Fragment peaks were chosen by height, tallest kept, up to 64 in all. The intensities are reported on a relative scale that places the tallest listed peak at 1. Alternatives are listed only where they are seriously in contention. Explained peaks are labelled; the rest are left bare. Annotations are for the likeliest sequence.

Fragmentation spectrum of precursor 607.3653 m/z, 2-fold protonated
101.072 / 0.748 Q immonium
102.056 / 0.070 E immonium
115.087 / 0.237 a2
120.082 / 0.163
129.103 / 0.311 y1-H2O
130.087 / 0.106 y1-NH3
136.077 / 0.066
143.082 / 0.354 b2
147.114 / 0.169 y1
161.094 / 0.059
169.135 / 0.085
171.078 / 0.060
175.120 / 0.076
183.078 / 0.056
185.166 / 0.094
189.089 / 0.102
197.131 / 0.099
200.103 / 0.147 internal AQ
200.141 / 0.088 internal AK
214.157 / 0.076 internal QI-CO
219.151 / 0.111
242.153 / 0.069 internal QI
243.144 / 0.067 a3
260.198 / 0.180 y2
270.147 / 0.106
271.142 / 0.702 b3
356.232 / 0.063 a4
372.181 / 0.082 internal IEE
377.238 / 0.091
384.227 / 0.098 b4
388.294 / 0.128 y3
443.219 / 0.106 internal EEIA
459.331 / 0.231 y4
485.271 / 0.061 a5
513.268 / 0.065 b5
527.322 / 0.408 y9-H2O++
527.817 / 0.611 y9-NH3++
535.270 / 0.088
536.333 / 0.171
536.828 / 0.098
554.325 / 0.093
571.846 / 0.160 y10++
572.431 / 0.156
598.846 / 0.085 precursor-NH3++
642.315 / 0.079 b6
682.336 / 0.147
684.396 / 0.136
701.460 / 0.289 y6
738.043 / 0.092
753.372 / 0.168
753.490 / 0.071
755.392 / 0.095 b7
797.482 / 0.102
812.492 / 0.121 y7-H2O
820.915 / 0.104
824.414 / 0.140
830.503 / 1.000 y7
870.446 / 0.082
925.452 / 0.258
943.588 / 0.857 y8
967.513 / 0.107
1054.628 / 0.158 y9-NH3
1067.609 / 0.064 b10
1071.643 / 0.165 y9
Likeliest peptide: AAQIEEIAKLK (confidence 99%)
Molecular formula: C54H96N14O17
Precursor mass error: +6.8 ppm
Bonds covered: 10 of 10
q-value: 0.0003
Residues the ladder does not order: none

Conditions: The protease here was trypsin. Recorded with HCD fragmentation (instrument: Orbitrap Exploris 480).